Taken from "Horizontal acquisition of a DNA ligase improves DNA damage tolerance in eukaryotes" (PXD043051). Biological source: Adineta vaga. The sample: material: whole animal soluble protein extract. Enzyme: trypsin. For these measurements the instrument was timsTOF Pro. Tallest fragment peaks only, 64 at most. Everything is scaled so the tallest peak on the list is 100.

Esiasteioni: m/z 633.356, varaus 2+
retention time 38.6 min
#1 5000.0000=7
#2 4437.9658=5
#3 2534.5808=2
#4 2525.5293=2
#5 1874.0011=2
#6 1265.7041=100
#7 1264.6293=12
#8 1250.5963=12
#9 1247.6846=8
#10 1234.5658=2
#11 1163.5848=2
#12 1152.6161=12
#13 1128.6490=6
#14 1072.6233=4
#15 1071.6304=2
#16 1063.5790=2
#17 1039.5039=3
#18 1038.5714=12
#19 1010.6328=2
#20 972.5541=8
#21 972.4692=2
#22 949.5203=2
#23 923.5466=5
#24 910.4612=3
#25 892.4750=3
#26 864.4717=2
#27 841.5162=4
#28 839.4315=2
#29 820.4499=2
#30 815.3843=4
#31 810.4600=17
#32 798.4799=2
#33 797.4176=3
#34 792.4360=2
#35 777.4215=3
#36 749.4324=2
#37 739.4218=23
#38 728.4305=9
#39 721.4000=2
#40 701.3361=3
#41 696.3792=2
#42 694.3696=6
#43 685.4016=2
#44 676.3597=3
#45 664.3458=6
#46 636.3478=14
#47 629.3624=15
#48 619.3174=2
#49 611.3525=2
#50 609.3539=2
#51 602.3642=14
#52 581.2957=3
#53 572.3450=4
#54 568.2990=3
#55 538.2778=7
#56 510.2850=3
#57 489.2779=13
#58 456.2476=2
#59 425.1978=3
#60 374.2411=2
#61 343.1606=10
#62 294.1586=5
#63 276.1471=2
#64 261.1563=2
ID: HGVMLVGPTLGGK
Confidence: 99%
Modifications: none; Calculated mass: 1264.6962 Da; Intensity explained: 44%; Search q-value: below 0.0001; Precursor neutral mass: 1264.697 Da; Residues the ladder does not order: P8-T9, G11-K13
Assignments: y3 = 261.1563, y4 = 374.2411, y6 = 572.3450, y7 = 629.3624, y8 = 728.4305, y9 = 841.5162, y10 = 972.5541, y11 = 1071.6304, y12 = 1128.6490, b3 = 294.1586, b4 = 425.1978, b5 = 538.2778, b7 = 694.3696, b9 = 892.4750, y7-H2O = 611.3525, b3-H2O = 276.1471, b7-H2O = 676.3597, a5 = 510.2850, precursor = 1265.7041